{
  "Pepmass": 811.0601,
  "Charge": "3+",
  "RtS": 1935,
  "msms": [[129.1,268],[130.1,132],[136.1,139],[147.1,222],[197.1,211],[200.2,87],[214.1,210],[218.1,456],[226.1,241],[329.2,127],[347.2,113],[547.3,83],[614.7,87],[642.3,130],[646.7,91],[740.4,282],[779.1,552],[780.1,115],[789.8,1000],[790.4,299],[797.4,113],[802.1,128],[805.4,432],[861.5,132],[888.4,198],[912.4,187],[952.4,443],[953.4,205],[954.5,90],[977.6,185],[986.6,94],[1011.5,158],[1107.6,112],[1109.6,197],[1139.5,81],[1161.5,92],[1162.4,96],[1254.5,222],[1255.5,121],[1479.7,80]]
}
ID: GRPVTMYM(ox)PKDQVDSYSLEAK, 0.99
Calculated monoisotopic mass: 2430.1559 Da
Share of listed intensity explained: 63%
Bond coverage: 15 of 20
Protein: Echinoderm microtubule-associated protein-like 1 (Eml1, Q05BC3)
Protein's organism: Mus musculus
Observed mass: 2430.158 Da
Order not fixed by the main ion series: G1-R2, P3-M6, P9-K10
Marked peaks:
147.1: y1 +K
218.1: y2 +A
347.2: y3 +E
547.3: y5 +SL
797.4: y7 +SY
912.4: y8 +D
1011.5: y9 +V
1139.5: y10 +Q
1254.5: y11 +D
1479.7: y13 +PK
740.4: y13++
1109.6: y19++
214.1: b2 +GR
642.3: b6
805.4: b7 +Y
952.4: b8 +M(ox)
646.7: b11++ +PKD
861.5: b15++
986.6: b17++ +YS
1107.6: b19++ +LE
129.1: y1-H2O
200.2: y2-H2O
329.2: y3-H2O
197.1: b2-NH3
977.6: b17-H2O++
136.1: imm(Y)
953.4: b8 13C
1255.5: y11 13C

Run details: Digested with trypsin. Acquisition: HCD on Orbitrap Fusion. MS2 resolution: low (0.5 m/z tolerance).